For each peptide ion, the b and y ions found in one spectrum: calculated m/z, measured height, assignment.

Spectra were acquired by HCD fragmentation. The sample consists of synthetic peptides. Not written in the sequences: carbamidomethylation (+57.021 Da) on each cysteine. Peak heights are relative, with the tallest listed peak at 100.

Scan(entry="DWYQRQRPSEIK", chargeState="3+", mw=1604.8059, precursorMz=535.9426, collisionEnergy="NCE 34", msms=[(147.113, 21, "y1"), (260.197, 18, "y2"), (302.114, 5, "b2"), (429.246, 1, "y7^2+"), (507.296, 1, "y8^2+"), (517.252, 4, "b7^2+"), (565.778, 1, "b8^2+"), (571.325, 2, "y9^2+"), (573.324, 2, "y5"), (609.294, 4, "b9^2+"), (652.857, 8, "y10^2+"), (673.815, 100, "b10^2+"), (730.357, 15, "b11^2+"), (745.897, 1, "y11^2+")])

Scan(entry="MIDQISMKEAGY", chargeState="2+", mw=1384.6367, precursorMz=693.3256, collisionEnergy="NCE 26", msms=[(182.081, 19, "y1"), (239.103, 17, "y2"), (245.132, 22, "b2"), (360.159, 9, "b3"), (488.217, 20, "b4"), (538.759, 3, "b9^2+"), (567.277, 12, "y5"), (601.301, 11, "b5"), (602.789, 6, "b11^2+"), (627.805, 3, "y11^2+"), (688.333, 2, "b6"), (698.318, 12, "y6"), (785.350, 52, "y7"), (819.374, 3, "b7"), (898.434, 19, "y8"), (1026.492, 7, "y9"), (1076.511, 100, "b9"), (1141.519, 33, "y10"), (1147.549, 15, "b10"), (1204.570, 7, "b11")])

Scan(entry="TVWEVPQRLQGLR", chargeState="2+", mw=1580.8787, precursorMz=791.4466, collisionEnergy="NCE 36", msms=[(175.119, 65, "y1"), (201.123, 29, "b2"), (288.203, 2, "y2"), (345.224, 8, "y3"), (387.203, 32, "b3"), (473.283, 7, "y4"), (484.293, 29, "y8^2+"), (516.245, 46, "b4"), (533.828, 100, "y9^2+"), (586.367, 20, "y5"), (598.349, 3, "y10^2+"), (615.314, 7, "b5"), (691.389, 29, "y11^2+"), (740.923, 9, "y12^2+"), (742.468, 2, "y6"), (967.580, 26, "y8"), (996.526, 7, "b8"), (1066.648, 3, "y9"), (1237.669, 3, "b10"), (1294.690, 3, "b11"), (1381.770, 6, "y11"), (1407.774, 9, "b12")])

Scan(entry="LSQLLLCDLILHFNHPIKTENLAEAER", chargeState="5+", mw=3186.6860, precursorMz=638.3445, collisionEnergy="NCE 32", msms=[(175.119, 45, "y1"), (201.123, 93, "b2"), (304.162, 10, "y2"), (329.182, 86, "b3"), (375.199, 41, "y3"), (442.266, 32, "b4"), (457.581, 8, "y12^3+"), (504.241, 85, "y4"), (555.350, 19, "b5"), (575.278, 100, "y5"), (580.799, 24, "y10^2+"), (635.990, 50, "y16^3+"), (637.341, 15, "y11^2+"), (639.013, 37, "b16^3+"), (673.685, 30, "y17^3+"), (685.867, 54, "y12^2+"), (688.362, 22, "y6"), (711.380, 34, "y18^3+"), (749.074, 29, "y19^3+"), (754.397, 21, "y13^2+"), (787.417, 58, "y20^3+"), (802.405, 26, "y7"), (811.418, 16, "y14^2+"), (840.760, 85, "y21^3+"), (878.455, 59, "y22^3+"), (884.952, 26, "y15^2+"), (916.150, 21, "y23^3+"), (953.482, 43, "y16^2+"), (1010.024, 32, "y17^2+"), (1032.496, 26, "y9"), (1066.566, 24, "y18^2+"), (1370.727, 9, "y12")])